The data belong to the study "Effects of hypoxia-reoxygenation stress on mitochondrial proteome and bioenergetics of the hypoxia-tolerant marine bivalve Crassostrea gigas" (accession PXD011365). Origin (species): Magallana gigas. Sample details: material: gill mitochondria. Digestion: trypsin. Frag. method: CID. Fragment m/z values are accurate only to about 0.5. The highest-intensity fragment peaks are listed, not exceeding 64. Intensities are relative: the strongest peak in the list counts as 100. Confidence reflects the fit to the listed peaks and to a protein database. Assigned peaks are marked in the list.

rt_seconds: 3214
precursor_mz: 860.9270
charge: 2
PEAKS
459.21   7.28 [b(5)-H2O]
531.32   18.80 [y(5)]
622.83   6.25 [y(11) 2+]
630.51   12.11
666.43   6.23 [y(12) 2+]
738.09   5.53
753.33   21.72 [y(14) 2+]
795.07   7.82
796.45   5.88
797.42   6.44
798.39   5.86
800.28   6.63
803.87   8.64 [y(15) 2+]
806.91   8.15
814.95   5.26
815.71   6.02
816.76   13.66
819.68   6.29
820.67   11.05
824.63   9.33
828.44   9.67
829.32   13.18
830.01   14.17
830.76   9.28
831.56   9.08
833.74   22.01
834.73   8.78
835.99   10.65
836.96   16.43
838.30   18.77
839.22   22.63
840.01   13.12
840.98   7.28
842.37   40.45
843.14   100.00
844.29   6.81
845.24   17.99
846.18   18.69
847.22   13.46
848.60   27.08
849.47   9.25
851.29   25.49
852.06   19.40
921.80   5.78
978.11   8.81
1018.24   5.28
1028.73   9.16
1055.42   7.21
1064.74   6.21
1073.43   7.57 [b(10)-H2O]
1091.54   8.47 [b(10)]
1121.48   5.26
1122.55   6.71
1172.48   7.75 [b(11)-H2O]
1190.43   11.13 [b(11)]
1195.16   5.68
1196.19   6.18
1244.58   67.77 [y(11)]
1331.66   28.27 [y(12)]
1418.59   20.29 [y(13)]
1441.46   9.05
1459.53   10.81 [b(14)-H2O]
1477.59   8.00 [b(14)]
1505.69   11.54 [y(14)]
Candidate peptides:
1. NTSSSPEW(+31.99)AVVSSLPK (90%)
Mods: dioxidation on W8
Formula: C74H117N19O28
Calculated monoisotopic mass: 1719.8315 Da
Mass error: +4.6 ppm
Precursor neutral mass: 1719.839 Da
Order not shown by the fragments: P6-V10, S12-L14, P15-K16